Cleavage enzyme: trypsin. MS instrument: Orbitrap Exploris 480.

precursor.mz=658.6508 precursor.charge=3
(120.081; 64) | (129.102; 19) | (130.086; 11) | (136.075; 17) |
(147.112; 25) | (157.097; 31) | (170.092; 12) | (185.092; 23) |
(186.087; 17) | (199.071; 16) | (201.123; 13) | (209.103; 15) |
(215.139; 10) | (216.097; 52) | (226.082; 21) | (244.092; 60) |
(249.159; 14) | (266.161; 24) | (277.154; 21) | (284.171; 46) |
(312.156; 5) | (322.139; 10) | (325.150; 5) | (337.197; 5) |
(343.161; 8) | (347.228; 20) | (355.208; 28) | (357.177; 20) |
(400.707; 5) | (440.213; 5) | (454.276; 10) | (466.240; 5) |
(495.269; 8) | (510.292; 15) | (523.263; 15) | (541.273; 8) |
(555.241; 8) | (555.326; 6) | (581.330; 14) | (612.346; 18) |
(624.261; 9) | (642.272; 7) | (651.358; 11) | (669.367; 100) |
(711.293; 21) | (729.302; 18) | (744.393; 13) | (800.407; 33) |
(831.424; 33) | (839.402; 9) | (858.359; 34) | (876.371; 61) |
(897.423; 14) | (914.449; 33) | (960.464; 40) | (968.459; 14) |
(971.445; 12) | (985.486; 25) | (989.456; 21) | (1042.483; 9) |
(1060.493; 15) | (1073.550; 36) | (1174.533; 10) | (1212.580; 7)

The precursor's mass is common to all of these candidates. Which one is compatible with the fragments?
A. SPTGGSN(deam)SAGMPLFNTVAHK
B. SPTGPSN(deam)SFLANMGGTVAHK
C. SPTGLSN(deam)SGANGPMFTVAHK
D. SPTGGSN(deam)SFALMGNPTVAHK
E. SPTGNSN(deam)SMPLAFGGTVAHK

B
Ion matches (b and y): 8 for A, 20 for B, 7 for C, 7 for D and 9 for E.

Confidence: strong
Could also be: PSTGPSN(deam)SFLANMGGTVAHK, very weak
Fragment assignments for the first candidate: 120.08 [immonium F]; 129.10 [y1-H2O]; 130.09 [y1-NH3]; 147.11 [y1]; 157.10 [a2]; 185.09 [b2]; 186.09 [internal AN]; 201.12 [internal TV]; 209.10 [internal AH]; 216.10 [internal GGT]; 266.16 [y2-H2O]; 284.17 [y2]; 325.15 [b4-H2O]; 337.20 [y3-H2O]; 343.16 [b4]; 355.21 [y3]; 400.71 [y8++]; 440.21 [b5]; 454.28 [y4]; 541.27 [y11-NH3++]; 555.24 [internal PTGPSN(deam)]; 555.33 [y5]; 612.35 [y6]; 624.26 [b7-H2O]; 642.27 [b7]; 651.36 [y7-H2O]; 669.37 [y7]; 711.29 [b8-H2O]; 729.30 [b8]; 800.41 [y8]; 858.36 [b9-H2O]; 876.37 [b9]; 897.42 [y9-NH3]; 914.45 [y9]; 968.46 [y10-NH3]; 971.45 [b10-H2O]; 985.49 [y10]; 989.46 [b10]; 1042.48 [b11-H2O]; 1060.49 [b11]; 1174.53 [b12]